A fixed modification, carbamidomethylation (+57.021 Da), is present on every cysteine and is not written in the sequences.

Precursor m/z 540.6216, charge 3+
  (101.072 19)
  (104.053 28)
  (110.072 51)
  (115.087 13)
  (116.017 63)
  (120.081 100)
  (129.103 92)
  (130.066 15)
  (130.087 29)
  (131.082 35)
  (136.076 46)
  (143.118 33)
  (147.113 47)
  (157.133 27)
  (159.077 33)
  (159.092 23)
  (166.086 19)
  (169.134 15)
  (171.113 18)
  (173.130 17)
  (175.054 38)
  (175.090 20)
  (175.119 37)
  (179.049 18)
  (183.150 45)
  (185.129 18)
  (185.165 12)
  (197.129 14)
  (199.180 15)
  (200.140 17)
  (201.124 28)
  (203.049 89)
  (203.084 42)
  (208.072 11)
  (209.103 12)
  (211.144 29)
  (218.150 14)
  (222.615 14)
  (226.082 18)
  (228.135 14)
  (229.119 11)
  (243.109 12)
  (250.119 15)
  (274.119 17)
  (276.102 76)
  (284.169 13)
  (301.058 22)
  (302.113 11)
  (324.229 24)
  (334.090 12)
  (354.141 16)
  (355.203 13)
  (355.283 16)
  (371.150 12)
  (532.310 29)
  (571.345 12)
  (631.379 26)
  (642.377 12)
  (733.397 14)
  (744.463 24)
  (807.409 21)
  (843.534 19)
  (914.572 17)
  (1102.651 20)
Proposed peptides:
#1 [Acetyl]-CMALSTAVLVGEAKK (95%)
Modifications: acetylation on the N-terminus
Calculated mass: 1618.8423 Da
Bonds covered: 9 of 14
Taxon: Homo sapiens
Precursor neutral mass: 1618.843 Da
Stretches of unproven order: A3-L4, S5-T6, G11-K14
Peak assignments:
104.053 immonium M
129.103 y1-H2O
130.087 y1-NH3
147.113 y1
175.054 a1
203.049 b1
334.090 b2
532.310 y5
631.379 y6
744.463 y7
843.534 y8
914.572 y9
1102.651 y11

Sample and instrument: The sample was sourced from Homo sapiens. Recorded for this sample: material: liver tissue; method: LC-MS/MS, Q Exactive HF. The digestion used trypsin. Fragmentation: HCD.